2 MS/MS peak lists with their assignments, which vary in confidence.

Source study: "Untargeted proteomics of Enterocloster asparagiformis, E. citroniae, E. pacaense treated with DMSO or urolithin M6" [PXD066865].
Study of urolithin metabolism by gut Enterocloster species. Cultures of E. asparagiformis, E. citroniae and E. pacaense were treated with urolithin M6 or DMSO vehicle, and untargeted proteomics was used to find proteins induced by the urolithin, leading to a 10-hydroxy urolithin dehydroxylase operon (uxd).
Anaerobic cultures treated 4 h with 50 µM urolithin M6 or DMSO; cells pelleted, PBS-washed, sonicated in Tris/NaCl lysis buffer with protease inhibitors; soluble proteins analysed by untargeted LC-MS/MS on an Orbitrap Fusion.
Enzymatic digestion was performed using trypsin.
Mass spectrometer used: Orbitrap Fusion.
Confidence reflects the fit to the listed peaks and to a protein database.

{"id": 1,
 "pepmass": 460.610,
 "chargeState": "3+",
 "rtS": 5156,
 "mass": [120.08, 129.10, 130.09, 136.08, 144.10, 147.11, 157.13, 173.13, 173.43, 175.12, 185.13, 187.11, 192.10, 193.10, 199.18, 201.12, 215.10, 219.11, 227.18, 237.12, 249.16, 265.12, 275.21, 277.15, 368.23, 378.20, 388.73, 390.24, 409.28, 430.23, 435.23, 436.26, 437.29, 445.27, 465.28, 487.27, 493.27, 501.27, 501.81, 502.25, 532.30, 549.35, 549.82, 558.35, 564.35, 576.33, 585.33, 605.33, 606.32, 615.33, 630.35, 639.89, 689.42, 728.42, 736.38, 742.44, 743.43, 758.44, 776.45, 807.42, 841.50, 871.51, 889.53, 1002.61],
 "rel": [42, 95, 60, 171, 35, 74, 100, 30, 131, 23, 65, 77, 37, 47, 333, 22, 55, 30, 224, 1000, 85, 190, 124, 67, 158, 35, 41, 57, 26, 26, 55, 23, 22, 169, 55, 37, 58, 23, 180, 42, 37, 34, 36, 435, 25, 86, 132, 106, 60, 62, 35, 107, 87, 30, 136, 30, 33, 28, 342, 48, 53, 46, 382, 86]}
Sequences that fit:
* TYLLLSLK(+58.01)DKK (75%)
Peak labels: 147.11 (y(1)) | 275.21 (y(2)) | 390.24 (y(3)) | 576.33 (y(4)) | 689.42 (y(5)) | 776.45 (y(6)) | 388.73 (y(6)++) | 889.53 (y(7)) | 445.27 (y(7)++) | 1002.61 (y(8)) | 501.81 (y(8)++) | 558.35 (y(9)++) | 639.89 (y(10)++) | 265.12 (b(2)) | 378.20 (b(3)) | 129.10 (y(1)-H2O) | 130.09 (y(1)-NH3) | 187.11 (y(3)-NH3++) | 758.44 (y(6)-H2O) | 549.35 (y(9)-H2O++) | 237.12 (a(2)) | 173.13 (int LS-CO) | 199.18 (int LL-CO) | 201.12 (int LS) | 227.18 (int LL) | 249.16 (int YL-CO) | 277.15 (int YL) | 430.23 (int K(+58.01)DK) | 502.25 (int SLK(+58.01)D) | 136.08 (immonium Y)

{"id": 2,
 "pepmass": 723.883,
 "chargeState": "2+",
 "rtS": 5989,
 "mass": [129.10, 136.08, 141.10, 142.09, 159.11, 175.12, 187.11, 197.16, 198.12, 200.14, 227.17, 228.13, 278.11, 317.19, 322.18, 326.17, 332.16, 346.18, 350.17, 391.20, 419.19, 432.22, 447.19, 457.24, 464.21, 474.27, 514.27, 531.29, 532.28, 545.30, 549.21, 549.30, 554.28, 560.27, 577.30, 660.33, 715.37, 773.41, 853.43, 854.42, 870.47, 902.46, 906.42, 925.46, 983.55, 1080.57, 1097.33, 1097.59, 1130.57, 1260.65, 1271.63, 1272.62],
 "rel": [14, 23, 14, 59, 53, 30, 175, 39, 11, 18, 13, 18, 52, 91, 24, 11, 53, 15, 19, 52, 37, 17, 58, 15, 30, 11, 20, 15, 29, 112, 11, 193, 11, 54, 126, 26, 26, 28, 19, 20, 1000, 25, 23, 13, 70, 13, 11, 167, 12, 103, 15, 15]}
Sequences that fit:
* K(+58.01)YNIPLDIDAAR (75%)
Peak labels: 175.12 (y(1)) | 317.19 (y(3)) | 432.22 (y(4)) | 545.30 (y(5)) | 660.33 (y(6)) | 773.41 (y(7)) | 870.47 (y(8)) | 983.55 (y(9)) | 1097.59 (y(10)) | 549.30 (y(10)++) | 1260.65 (y(11)) | 350.17 (b(2)) | 464.21 (b(3)) | 577.30 (b(4)) | 902.46 (b(7)) | 1130.57 (b(9)) | 853.43 (y(8)-NH3) | 1080.57 (y(10)-NH3) | 332.16 (b(2)-H2O) | 447.19 (b(3)-NH3) | 560.27 (b(4)-NH3) | 159.11 (a(1)) | 322.18 (a(2)) | 715.37 (p-NH3++) | 200.14 (int NI-CO) | 228.13 (int NI) | 278.11 (int YN) | 326.17 (int PLD) | 391.20 (int YNI) | 554.28 (int PLDID) | 136.08 (immonium Y)